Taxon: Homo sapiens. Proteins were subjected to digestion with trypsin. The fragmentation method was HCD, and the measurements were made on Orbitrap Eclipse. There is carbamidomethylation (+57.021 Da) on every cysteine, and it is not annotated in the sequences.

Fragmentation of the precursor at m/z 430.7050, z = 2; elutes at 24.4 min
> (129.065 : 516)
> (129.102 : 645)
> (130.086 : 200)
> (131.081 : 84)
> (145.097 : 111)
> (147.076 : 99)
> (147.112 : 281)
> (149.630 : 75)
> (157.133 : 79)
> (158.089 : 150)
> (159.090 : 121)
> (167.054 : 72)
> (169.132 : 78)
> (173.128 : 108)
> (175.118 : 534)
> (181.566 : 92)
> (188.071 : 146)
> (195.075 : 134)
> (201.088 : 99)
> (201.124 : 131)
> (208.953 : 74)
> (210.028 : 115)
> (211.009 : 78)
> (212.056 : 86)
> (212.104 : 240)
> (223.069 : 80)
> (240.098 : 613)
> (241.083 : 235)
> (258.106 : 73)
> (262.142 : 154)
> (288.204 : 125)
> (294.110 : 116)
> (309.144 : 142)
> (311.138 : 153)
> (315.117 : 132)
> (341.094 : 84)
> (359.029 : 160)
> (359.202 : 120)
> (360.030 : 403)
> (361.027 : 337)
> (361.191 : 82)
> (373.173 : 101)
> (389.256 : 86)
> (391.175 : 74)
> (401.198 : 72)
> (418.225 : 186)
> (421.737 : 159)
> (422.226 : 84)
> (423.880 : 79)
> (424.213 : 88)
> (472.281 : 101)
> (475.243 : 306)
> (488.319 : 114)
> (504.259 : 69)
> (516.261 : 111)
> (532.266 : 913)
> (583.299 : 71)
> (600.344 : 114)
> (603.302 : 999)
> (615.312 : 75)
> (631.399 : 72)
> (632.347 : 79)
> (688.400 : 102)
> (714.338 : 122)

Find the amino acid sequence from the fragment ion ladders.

Taking the precursor at m/z 430.7050 with its charge of 2+, we get a neutral mass of 859.395 Da.

y series read C-terminus first; origin at water plus a proton (19.018):
y1 175.118: +156.100 = R
y2 361.191: +186.073 = W
y3 418.225: +57.034 = G
y4 475.243: +57.018 = G
y5 532.266: +57.023 = G
y6 603.302: +71.036 = A
Whole peptide (MH+) minus the last y ion: 257.10 = a gap that could be A + W, or C(+57.02) + P, or E + Q

So far the sequence reads [257.10]AGGGWR, with masses in place of the unread parts.

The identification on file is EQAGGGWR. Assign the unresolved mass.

EQ weighs 257.101, for the gap of 257.10.
The peptide's calculated mass is 859.394 Da.

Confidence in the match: almost certain
Fragment matches: 175.118 -> y1 | 361.191 -> y2 | 418.225 -> y3 | 475.243 -> y4 | 532.266 -> y5 | 603.302 -> y6 | 258.106 -> b2 | 158.089 -> y1-NH3 | 401.198 -> y3-NH3 | 714.338 -> y7-NH3 | 240.098 -> b2-H2O | 241.083 -> b2-NH3 | 311.138 -> b3-H2O | 159.090 -> Imm-W